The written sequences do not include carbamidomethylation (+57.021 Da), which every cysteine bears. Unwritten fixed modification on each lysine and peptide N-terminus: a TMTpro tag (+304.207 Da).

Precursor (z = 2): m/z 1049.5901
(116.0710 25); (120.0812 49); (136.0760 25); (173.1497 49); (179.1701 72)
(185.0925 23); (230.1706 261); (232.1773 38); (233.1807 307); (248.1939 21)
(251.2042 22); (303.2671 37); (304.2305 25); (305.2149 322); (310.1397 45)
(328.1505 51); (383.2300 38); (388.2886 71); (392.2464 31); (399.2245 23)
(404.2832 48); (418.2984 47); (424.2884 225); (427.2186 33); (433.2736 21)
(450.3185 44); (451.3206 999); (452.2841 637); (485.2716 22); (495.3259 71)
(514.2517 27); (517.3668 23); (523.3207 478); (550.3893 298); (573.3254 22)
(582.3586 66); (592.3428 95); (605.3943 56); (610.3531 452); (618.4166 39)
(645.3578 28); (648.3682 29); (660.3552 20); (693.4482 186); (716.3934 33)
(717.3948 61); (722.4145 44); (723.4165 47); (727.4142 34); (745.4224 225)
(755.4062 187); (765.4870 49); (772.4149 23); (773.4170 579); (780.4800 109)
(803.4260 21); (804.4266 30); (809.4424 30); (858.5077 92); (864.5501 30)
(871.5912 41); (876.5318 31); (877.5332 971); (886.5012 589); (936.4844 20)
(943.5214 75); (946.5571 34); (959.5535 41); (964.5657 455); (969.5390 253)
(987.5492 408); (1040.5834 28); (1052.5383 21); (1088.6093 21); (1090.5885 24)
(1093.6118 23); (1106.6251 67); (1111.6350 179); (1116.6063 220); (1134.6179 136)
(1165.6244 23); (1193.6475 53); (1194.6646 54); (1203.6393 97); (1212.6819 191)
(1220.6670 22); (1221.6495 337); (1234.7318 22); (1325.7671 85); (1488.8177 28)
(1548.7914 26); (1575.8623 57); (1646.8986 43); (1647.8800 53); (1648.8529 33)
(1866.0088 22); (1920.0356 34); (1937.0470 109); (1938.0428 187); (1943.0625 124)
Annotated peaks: 451.3206: y1 +K | 550.3893: y2 +V | 693.4482: y3 +E[+14.0157] | 780.4800: y4 +S | 877.5332: y5 +P | 964.5657: y6 +S | 1111.6350: y7 +F | 1212.6819: y8 +T | 1325.7671: y9 +L | 1488.8177: y10 +Y | 1575.8623: y11 +S | 1646.8986: y12 +A | 452.2841: b1 +F | 523.3207: b2 +A | 610.3531: b3 +S | 773.4170: b4 +Y | 886.5012: b5 +L | 987.5492: b6 +T | 1134.6179: b7 +F | 1221.6495: b8 +S | 1548.7914: b11 +PSE[+14.0157] | 946.5571: y6-H2O | 1194.6646: y8-H2O | 592.3428: b3-H2O | 755.4062: b4-H2O | 969.5390: b6-H2O | 1116.6063: b7-H2O | 1203.6393: b8-H2O | 424.2884: a1 | 495.3259: a2 | 582.3586: a3 | 745.4224: a4 | 858.5077: a5 | 959.5535: a6 | 1106.6251: a7 | 1193.6475: a8 | 1040.5834: prec-H2O++ | 185.0925: internal-SP | 310.1397: internal-PSE[+14.0157]-H2O | 328.1505: internal-PSE[+14.0157] | 427.2186: internal-PSE[+14.0157]V | 120.0812: imm(F) | 136.0760: imm(Y) | 305.2149: intact tag
Likeliest peptide: FASYLTFSPSE[+14.0157]VK
Confidence in the match: probable, 90%
Other candidates: none found
Monoisotopic mass: 2097.1643 Da
Precursor error: +0.6 ppm
Matched intensity: 78%
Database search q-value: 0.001
Protein's organism: Homo sapiens
Neutral mass: 2097.166 Da
Order not shown by the fragments: none

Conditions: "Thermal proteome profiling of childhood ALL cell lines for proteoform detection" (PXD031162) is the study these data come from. The sample under study is from Homo sapiens. Recorded for this sample: material: cells; health: childhood B cell precursor acute lymphoblastic leukemia; extract: soluble protein after heat treatment; fraction: 56. The digesting enzyme was trypsin. Data were collected with HCD fragmentation on Q Exactive HF.